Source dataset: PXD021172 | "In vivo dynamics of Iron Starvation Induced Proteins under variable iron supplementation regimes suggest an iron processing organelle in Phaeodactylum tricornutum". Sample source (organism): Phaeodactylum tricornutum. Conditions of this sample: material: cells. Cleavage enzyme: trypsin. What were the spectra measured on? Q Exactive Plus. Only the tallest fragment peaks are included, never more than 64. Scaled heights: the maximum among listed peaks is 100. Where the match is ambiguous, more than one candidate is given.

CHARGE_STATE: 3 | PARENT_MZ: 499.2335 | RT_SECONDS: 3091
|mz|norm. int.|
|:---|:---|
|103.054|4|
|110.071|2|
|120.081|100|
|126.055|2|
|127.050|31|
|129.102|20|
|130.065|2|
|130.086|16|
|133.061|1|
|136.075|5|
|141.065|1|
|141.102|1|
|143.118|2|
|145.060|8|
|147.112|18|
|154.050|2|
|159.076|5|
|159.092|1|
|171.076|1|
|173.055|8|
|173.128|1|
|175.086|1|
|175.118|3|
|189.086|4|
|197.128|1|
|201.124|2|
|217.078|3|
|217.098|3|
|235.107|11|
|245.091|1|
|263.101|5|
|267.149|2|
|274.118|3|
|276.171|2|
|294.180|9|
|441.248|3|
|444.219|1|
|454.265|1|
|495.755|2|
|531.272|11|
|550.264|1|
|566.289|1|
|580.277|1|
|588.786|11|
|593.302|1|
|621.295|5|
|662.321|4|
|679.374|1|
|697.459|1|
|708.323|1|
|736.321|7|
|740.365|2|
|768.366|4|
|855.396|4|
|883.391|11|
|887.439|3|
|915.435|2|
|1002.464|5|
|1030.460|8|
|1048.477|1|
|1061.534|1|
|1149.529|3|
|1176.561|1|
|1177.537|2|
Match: GDFDATRYEFFK (99%)
PTMs: none
Elemental formula: C70H94N16O21
Bond coverage: 7 of 11
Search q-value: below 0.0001
Source protein: Cathepsin propeptide inhibitor domain-containing protein (PTTT1_LOCUS477, A0A8J9S156)
Organism: Phaeodactylum tricornutum
Matched peaks:
ion	m/z
y1	147.112
y2	294.180
y3	441.248
y7++	495.755
y8	1061.534
y8++	531.272
y9	1176.561
y9++	588.786
y10++	662.321
b2	173.055
y1-H2O	129.102
y1-NH3	130.086
y2-H2O	276.171
y9-NH3++	580.277
a2	145.060
internal DF-CO	235.107
internal DF	263.101
internal DATR	444.219
internal TRYE	550.264
immonium F	120.081
immonium Y	136.075